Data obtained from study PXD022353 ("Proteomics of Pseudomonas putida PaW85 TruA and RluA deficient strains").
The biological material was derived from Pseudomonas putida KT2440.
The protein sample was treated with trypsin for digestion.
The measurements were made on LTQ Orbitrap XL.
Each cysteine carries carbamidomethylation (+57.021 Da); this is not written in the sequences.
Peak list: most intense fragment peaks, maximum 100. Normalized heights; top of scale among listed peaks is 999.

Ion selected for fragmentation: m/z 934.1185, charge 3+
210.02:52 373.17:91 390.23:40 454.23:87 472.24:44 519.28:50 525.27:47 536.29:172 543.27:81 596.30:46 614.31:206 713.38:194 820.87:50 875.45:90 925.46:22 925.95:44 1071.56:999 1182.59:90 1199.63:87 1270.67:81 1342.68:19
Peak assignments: 390.23 -> y4; 519.28 -> y5 +E; 875.45 -> y8 +EQV; 1071.56 -> y10 +PV; 536.29 -> y10++; 1199.63 -> y11 +Q; 1270.67 -> y12 +A; 373.17 -> b4; 472.24 -> b5 +V; 543.27 -> b6 +A; 614.31 -> b7 +A; 713.38 -> b8 +V; 1182.59 -> y11-NH3; 454.23 -> b5-H2O; 525.27 -> b6-H2O; 596.30 -> b7-H2O
Interpretation: ATAEVAAVAETDNSEAAQPVEQVEAATK, probability 0.90
Mods: none | Theoretical neutral mass: 2799.3410 Da | Precursor mass error: -2.6 ppm | Bonds covered: 11 of 27 | Species: Pseudomonas putida | Observed mass: 2799.334 Da | Order not fixed by the main ion series: A1-E4, A9-A16, P19-V20, E21-V23, A25-K28